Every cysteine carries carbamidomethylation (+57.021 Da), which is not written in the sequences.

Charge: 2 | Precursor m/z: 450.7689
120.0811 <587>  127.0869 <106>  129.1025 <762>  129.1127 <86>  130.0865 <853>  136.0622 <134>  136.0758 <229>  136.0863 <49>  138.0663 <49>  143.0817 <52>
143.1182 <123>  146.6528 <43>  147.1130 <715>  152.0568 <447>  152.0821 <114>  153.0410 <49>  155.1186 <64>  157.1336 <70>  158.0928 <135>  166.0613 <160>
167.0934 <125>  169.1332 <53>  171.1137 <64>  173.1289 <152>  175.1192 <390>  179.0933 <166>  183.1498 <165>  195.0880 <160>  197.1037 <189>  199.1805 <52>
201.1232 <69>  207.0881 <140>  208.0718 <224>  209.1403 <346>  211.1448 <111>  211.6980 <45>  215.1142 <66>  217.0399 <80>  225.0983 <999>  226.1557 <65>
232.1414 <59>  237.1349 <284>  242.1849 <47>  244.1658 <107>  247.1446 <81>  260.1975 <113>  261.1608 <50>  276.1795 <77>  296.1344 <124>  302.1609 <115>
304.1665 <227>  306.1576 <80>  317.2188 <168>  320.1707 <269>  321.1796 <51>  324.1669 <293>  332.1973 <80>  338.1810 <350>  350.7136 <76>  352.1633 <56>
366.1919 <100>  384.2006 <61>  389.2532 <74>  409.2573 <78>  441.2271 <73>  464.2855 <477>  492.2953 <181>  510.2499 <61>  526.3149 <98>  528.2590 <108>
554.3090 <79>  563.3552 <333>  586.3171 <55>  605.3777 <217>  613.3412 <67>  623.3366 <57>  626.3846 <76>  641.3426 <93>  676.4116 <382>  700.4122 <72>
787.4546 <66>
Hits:
  LSHVFGIK - 0.99
Modifications: none
Theoretical neutral mass: 899.5229 Da
Mass error: +0.4 ppm
Explained intensity: 43%
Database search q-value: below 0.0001
Precursor neutral mass: 899.523 Da
Assignments: 120.0811 (Imm-F), 129.1025 (y1-H2O), 130.0865 (y1-NH3), 147.1130 (y1), 173.1289 (a2), 201.1232 (b2), 242.1849 (y2-H2O), 260.1975 (y2), 304.1665 (int. VFG), 306.1576 (int. SHV-H2O), 317.2188 (y3), 320.1707 (b3-H2O), 321.1796 (b6++), 324.1669 (int. SHV), 338.1810 (b3), 350.7136 (y6++), 384.2006 (int. HVF), 441.2271 (int. HVFG), 464.2855 (y4), 563.3552 (y5), 623.3366 (b6-H2O), 641.3426 (b6), 700.4122 (y6), 787.4546 (y7)

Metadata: The study's record names Candida albicans and Proteus mirabilis HI4320. Experimental condition: strain: HI4320; medium: KBM cell culture medium; treatment: none (unconditioned medium); time: 5 h. Proteins were digested with trypsin. MS/MS acquired on Q Exactive HF.